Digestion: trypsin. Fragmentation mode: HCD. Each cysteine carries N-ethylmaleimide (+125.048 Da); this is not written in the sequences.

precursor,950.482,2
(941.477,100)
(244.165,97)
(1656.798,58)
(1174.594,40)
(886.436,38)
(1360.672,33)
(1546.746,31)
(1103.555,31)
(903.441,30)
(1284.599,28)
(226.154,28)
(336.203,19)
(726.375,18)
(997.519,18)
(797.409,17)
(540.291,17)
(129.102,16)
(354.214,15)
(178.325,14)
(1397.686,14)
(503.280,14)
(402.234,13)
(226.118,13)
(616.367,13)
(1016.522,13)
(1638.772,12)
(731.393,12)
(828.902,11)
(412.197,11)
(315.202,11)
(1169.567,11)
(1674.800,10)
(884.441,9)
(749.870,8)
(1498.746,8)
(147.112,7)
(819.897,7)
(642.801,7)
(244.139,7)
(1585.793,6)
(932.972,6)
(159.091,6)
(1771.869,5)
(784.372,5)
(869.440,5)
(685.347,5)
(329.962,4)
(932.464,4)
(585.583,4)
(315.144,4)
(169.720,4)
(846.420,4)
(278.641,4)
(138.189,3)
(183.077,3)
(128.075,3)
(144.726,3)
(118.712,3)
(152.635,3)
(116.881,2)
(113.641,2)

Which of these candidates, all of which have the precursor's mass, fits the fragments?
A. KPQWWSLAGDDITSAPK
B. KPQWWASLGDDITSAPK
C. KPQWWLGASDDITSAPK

B (KPQWWASLGDDITSAPK). Number of matched b and y ions: 29 for A, 32 for B and 27 for C.

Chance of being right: 0.99
Peak identities:
147.11: y1
244.17: y2
315.20: y3
402.23: y4
503.28: y5
616.37: y6
731.39: y7
846.42: y8
903.44: y9
1016.52: y10
1103.56: y11
1174.59: y12
1360.67: y13
1546.75: y14
1674.80: y15
1771.87: y16
886.44: y16++
226.15: b2
354.21: b3
540.29: b4
726.38: b5
797.41: b6
884.44: b7
997.52: b8
1169.57: b10
1284.60: b11
642.80: b11++
1397.69: b12
1498.75: b13
749.87: b13++
1656.80: b15
828.90: b15++
129.10: y1-H2O
336.20: b3-H2O
784.37: b14-H2O++
1638.77: b15-H2O
819.90: b15-H2O++
941.48: p-H2O++
226.12: PQ internal
315.14: QW internal
412.20: PQW internal
159.09: immonium W